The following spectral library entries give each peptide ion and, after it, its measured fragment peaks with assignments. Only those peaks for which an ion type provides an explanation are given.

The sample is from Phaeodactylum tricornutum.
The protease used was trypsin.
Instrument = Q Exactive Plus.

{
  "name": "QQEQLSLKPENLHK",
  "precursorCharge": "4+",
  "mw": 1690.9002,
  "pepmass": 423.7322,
  "msms": [
  {"mass_to_charge": 129.10, "int": 100, "label": "y1-H2O"},
  {"mass_to_charge": 130.09, "int": 14, "label": "y1-NH3"},
  {"mass_to_charge": 147.11, "int": 15, "label": "y1"},
  {"mass_to_charge": 239.11, "int": 19, "label": "b2-H2O"},
  {"mass_to_charge": 240.10, "int": 23, "label": "b2-NH3"},
  {"mass_to_charge": 266.16, "int": 7, "label": "y2-H2O"},
  {"mass_to_charge": 284.17, "int": 10, "label": "y2"},
  {"mass_to_charge": 341.14, "int": 6, "label": "internal-PEN"},
  {"mass_to_charge": 368.15, "int": 10, "label": "b3-H2O"},
  {"mass_to_charge": 369.14, "int": 7, "label": "b3-NH3"},
  {"mass_to_charge": 369.20, "int": 6, "label": "y6^2"},
  {"mass_to_charge": 386.16, "int": 6, "label": "b3"},
  {"mass_to_charge": 433.25, "int": 9, "label": "y7^2"},
  {"mass_to_charge": 454.23, "int": 5, "label": "internal-PENL"},
  {"mass_to_charge": 496.21, "int": 13, "label": "b4-H2O"},
  {"mass_to_charge": 514.22, "int": 5, "label": "b4"},
  {"mass_to_charge": 533.31, "int": 8, "label": "y9^2"},
  {"mass_to_charge": 591.28, "int": 9, "label": "internal-PENLH"},
  {"mass_to_charge": 609.30, "int": 6, "label": "b5-H2O"},
  {"mass_to_charge": 719.38, "int": 8, "label": "y6-H2O"},
  {"mass_to_charge": 737.39, "int": 42, "label": "y6"},
  {"mass_to_charge": 865.49, "int": 5, "label": "y7"}
]
}
Conf.: 99%

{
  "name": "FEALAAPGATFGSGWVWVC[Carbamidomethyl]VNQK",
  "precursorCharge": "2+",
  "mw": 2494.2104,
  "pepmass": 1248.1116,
  "msms": [
  {"mass_to_charge": 226.12, "int": 12, "label": "internal-APG"},
  {"mass_to_charge": 256.16, "int": 14, "label": "internal-ALA"},
  {"mass_to_charge": 277.12, "int": 46, "label": "b2"},
  {"mass_to_charge": 348.15, "int": 77, "label": "b3"},
  {"mass_to_charge": 389.21, "int": 26, "label": "y3"},
  {"mass_to_charge": 532.27, "int": 11, "label": "b5"},
  {"mass_to_charge": 648.31, "int": 61, "label": "y5"},
  {"mass_to_charge": 747.38, "int": 40, "label": "y6"},
  {"mass_to_charge": 933.46, "int": 91, "label": "y7"},
  {"mass_to_charge": 946.96, "int": 9, "label": "y17^2"},
  {"mass_to_charge": 947.46, "int": 12, "label": "y17^2+i"},
  {"mass_to_charge": 1032.53, "int": 26, "label": "y8"},
  {"mass_to_charge": 1239.58, "int": 9, "label": "prec-NH3^2"},
  {"mass_to_charge": 1275.62, "int": 13, "label": "y10"},
  {"mass_to_charge": 1419.67, "int": 27, "label": "y12"},
  {"mass_to_charge": 1875.86, "int": 9, "label": "y17-NH3"},
  {"mass_to_charge": 1892.91, "int": 100, "label": "y17"}
]
}
Conf.: 99%

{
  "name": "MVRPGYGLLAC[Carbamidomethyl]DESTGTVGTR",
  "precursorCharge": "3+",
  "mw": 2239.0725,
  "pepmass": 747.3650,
  "msms": [
  {"mass_to_charge": 155.08, "int": 6, "label": "internal-PG"},
  {"mass_to_charge": 157.13, "int": 7, "label": "internal-LA-CO"},
  {"mass_to_charge": 175.12, "int": 22, "label": "y1"},
  {"mass_to_charge": 185.13, "int": 6, "label": "internal-LA"},
  {"mass_to_charge": 203.12, "int": 12, "label": "a2"},
  {"mass_to_charge": 204.08, "int": 7, "label": "internal-AC[Carbamidomethyl]-CO"},
  {"mass_to_charge": 217.08, "int": 5, "label": "internal-ES"},
  {"mass_to_charge": 232.07, "int": 11, "label": "internal-AC[Carbamidomethyl]"},
  {"mass_to_charge": 245.08, "int": 9, "label": "internal-DE"},
  {"mass_to_charge": 276.06, "int": 26, "label": "internal-C[Carbamidomethyl]D"},
  {"mass_to_charge": 276.17, "int": 6, "label": "y2"},
  {"mass_to_charge": 316.16, "int": 7, "label": "y3-NH3"},
  {"mass_to_charge": 333.19, "int": 35, "label": "y3"},
  {"mass_to_charge": 347.10, "int": 13, "label": "internal-AC[Carbamidomethyl]D"},
  {"mass_to_charge": 387.22, "int": 28, "label": "b3"},
  {"mass_to_charge": 405.11, "int": 15, "label": "internal-C[Carbamidomethyl]DE"},
  {"mass_to_charge": 415.23, "int": 5, "label": "y4-NH3"},
  {"mass_to_charge": 432.25, "int": 20, "label": "y4"},
  {"mass_to_charge": 437.73, "int": 22, "label": "b8^2"},
  {"mass_to_charge": 488.25, "int": 6, "label": "internal-PGYGL"},
  {"mass_to_charge": 494.27, "int": 15, "label": "b9^2"},
  {"mass_to_charge": 529.79, "int": 8, "label": "b10^2"},
  {"mass_to_charge": 533.30, "int": 15, "label": "y5"},
  {"mass_to_charge": 572.31, "int": 4, "label": "y6-H2O"},
  {"mass_to_charge": 590.32, "int": 68, "label": "y6"},
  {"mass_to_charge": 673.36, "int": 4, "label": "y7-H2O"},
  {"mass_to_charge": 676.36, "int": 5, "label": "a6"},
  {"mass_to_charge": 691.37, "int": 57, "label": "y7"},
  {"mass_to_charge": 704.35, "int": 8, "label": "b6"},
  {"mass_to_charge": 733.38, "int": 4, "label": "a7"},
  {"mass_to_charge": 760.40, "int": 7, "label": "y8-H2O"},
  {"mass_to_charge": 761.37, "int": 49, "label": "b7"},
  {"mass_to_charge": 778.40, "int": 87, "label": "y8"},
  {"mass_to_charge": 846.46, "int": 42, "label": "a8"},
  {"mass_to_charge": 874.46, "int": 100, "label": "b8"},
  {"mass_to_charge": 889.43, "int": 17, "label": "y9-H2O"},
  {"mass_to_charge": 907.44, "int": 53, "label": "y9"},
  {"mass_to_charge": 959.54, "int": 36, "label": "a9"},
  {"mass_to_charge": 987.54, "int": 45, "label": "b9"},
  {"mass_to_charge": 1004.46, "int": 8, "label": "y10-H2O"},
  {"mass_to_charge": 1022.47, "int": 66, "label": "y10"},
  {"mass_to_charge": 1030.58, "int": 32, "label": "a10"},
  {"mass_to_charge": 1058.58, "int": 46, "label": "b10"},
  {"mass_to_charge": 1164.50, "int": 8, "label": "y11-H2O"},
  {"mass_to_charge": 1182.50, "int": 53, "label": "y11"},
  {"mass_to_charge": 1190.61, "int": 4, "label": "a11"},
  {"mass_to_charge": 1218.60, "int": 5, "label": "b11"},
  {"mass_to_charge": 1235.52, "int": 5, "label": "y12-H2O"},
  {"mass_to_charge": 1253.54, "int": 37, "label": "y12"},
  {"mass_to_charge": 1333.63, "int": 11, "label": "b12"},
  {"mass_to_charge": 1366.62, "int": 5, "label": "y13"}
]
}
Conf.: 99%

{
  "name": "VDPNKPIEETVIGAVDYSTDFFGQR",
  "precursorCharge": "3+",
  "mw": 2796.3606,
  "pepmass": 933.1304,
  "msms": [
  {"mass_to_charge": 201.12, "int": 21, "label": "internal-TV"},
  {"mass_to_charge": 212.10, "int": 18, "label": "internal-PN"},
  {"mass_to_charge": 215.10, "int": 25, "label": "b2"},
  {"mass_to_charge": 228.13, "int": 22, "label": "internal-GAV"},
  {"mass_to_charge": 242.15, "int": 19, "label": "internal-IGA"},
  {"mass_to_charge": 340.19, "int": 29, "label": "internal-PNK"},
  {"mass_to_charge": 343.16, "int": 20, "label": "internal-GAVD"},
  {"mass_to_charge": 360.20, "int": 27, "label": "y3"},
  {"mass_to_charge": 507.27, "int": 19, "label": "y4"},
  {"mass_to_charge": 553.28, "int": 34, "label": "b10-H2O^2"},
  {"mass_to_charge": 562.29, "int": 9, "label": "b10^2"},
  {"mass_to_charge": 602.81, "int": 11, "label": "b11-H2O^2"},
  {"mass_to_charge": 654.33, "int": 71, "label": "y5"},
  {"mass_to_charge": 769.35, "int": 31, "label": "y6"},
  {"mass_to_charge": 839.44, "int": 11, "label": "b16^2"},
  {"mass_to_charge": 870.41, "int": 43, "label": "y7"},
  {"mass_to_charge": 957.44, "int": 80, "label": "y8"},
  {"mass_to_charge": 1105.55, "int": 25, "label": "b10-H2O"},
  {"mass_to_charge": 1106.54, "int": 17, "label": "b10-NH3"},
  {"mass_to_charge": 1107.54, "int": 20, "label": "b10-NH3+i"},
  {"mass_to_charge": 1120.50, "int": 73, "label": "y9"},
  {"mass_to_charge": 1123.56, "int": 30, "label": "b10"},
  {"mass_to_charge": 1204.62, "int": 9, "label": "b11-H2O"},
  {"mass_to_charge": 1205.61, "int": 10, "label": "b11-NH3"},
  {"mass_to_charge": 1222.63, "int": 25, "label": "b11"},
  {"mass_to_charge": 1235.53, "int": 100, "label": "y10"},
  {"mass_to_charge": 1334.61, "int": 53, "label": "y11"},
  {"mass_to_charge": 1405.63, "int": 18, "label": "y12"},
  {"mass_to_charge": 1462.65, "int": 81, "label": "y13"},
  {"mass_to_charge": 1575.73, "int": 24, "label": "y14"}
]
}
Conf.: 99%